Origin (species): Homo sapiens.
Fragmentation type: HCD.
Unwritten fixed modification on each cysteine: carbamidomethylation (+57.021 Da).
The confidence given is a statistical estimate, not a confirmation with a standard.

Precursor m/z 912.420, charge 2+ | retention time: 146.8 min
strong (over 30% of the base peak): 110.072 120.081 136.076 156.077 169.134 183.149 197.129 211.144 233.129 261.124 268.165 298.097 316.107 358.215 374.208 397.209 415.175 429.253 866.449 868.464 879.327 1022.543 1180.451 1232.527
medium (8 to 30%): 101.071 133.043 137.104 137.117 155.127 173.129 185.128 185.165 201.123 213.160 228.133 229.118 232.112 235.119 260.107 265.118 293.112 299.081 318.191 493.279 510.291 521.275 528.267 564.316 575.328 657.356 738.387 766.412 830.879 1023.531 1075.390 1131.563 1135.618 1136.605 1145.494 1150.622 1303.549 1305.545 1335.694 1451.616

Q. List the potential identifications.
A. YPLFASGSDDGSVIVCH [almost certain, 99%]

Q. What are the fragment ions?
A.
immonium H 110.07
immonium F 120.08
immonium C(cam) 133.04
immonium Y 136.08
y1 156.08
a2 233.13
b2 261.12
y2-18 298.10
y2 316.11
internal PLF 358.22
b3 374.21
y3 415.18
internal PLFA 429.25
a4 493.28
b4 521.28
y4 528.27
y16^2+ 830.88
y11 1145.49
y12 1232.53
y13 1303.55

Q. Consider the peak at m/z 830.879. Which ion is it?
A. m/z 830.879: y16^2+, the last 16 residues (PLFASGSDDGSVIVCH), charge 2+.